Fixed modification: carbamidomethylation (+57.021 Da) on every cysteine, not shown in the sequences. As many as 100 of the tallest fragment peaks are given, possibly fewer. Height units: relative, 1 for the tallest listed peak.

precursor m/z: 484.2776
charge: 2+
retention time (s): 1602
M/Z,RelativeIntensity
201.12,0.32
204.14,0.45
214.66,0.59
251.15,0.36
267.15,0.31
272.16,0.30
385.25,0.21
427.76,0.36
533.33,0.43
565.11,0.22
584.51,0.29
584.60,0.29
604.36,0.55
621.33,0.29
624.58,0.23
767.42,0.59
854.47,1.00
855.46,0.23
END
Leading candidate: ISYASK[+72.0211]VK
Match confidence: moderate
Runners-up: ISYASKVK[+72.0211] - very low
Same sequence; the site is what is uncertain.
Measured neutral mass: 966.541 Da
Explained peaks for the leading candidate: {"201.12": "b2", "533.33": "y4", "604.36": "y5", "767.42": "y6", "854.47": "y7"}

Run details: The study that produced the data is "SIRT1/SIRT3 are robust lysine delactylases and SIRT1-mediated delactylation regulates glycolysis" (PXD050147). Taxon: Homo sapiens. The study asks whether the sirtuins SIRT1 and SIRT3 remove lysine lactylation (Kla) and which proteins they target. Proteins from wild-type, SIRT1 knockout and SIRT3 knockout HepG2 cells were digested, and lactylated or acetylated peptides were enriched with pan-specific antibodies and quantified. Recorded for this sample: strain: HepG2; material: cells; health: hepatoblastoma; genotype: SIRT1 knockout; extract: lysine lactylation peptide enrichment (pan anti-Kla). Proteins were proteolysed with trypsin. These are HCD spectra acquired on Q Exactive HF.